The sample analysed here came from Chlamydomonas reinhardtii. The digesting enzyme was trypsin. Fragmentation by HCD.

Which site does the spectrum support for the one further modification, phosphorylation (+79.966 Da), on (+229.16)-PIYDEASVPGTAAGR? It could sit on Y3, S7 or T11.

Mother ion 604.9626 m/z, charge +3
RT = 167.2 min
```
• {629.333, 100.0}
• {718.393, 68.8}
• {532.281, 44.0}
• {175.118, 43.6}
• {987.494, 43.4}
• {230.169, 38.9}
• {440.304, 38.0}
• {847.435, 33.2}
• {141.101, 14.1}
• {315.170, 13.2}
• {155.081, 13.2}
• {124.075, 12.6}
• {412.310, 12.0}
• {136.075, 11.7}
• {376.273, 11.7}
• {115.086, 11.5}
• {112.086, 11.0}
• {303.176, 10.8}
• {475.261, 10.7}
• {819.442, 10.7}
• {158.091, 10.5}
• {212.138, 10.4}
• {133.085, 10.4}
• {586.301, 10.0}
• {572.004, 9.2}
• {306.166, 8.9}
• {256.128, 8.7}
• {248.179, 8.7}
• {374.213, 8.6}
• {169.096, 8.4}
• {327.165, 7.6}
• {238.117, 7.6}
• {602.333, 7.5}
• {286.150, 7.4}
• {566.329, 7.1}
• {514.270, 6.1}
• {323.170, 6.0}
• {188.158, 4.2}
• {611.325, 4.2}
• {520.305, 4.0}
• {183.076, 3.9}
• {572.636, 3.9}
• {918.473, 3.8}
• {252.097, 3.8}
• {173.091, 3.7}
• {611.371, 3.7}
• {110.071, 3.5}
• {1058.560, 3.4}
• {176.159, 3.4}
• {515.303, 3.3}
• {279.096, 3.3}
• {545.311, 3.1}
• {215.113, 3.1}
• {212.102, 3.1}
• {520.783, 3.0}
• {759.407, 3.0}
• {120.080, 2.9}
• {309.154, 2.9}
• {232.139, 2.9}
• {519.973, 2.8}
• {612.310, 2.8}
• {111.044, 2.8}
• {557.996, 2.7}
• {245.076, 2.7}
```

S7 carries the modification: (+229.16)-PIYDEAS(+79.97)VPGTAAGR. Placement on S7 fits b4+ at 718.393, b5+ at 847.435 and b6+ at 918.473; placement on Y3 does not. Agreement with y7++ at 315.170, y6+ at 532.281 and y7+ at 629.333 is found for S7 but not for T11.

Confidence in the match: firm, 99%
Annotated peaks: y1+ +R 175.118, y2+ +G 232.139, y3+ +A 303.176, y4+ +A 374.213, y5+ +T 475.261, y6+ +G 532.281, y7+ +P 629.333, y7++ 315.170, b2+ +(+229.16)-PI 440.304, b4+ +YD 718.393, b5+ +E 847.435, b6+ +A 918.473, y1-NH3+ 158.091, y2-NH3+ 215.113, y3-NH3+ 286.150, y6-H2O+ 514.270, y7-H2O+ 611.325, y7-NH3+ 612.310, y7-H2O++ 306.166, b7-H3PO4+ 987.494, a2+ 412.310, a5+ 819.442, internal-PG 155.081, internal-TA 173.091, internal-PGT-H2O 238.117, internal-DE 245.076, internal-PGT 256.128, internal-YD 279.096, internal-PGTA 327.165, R-NH3 immonium 112.086, Y immonium 136.075, tag ion 230.169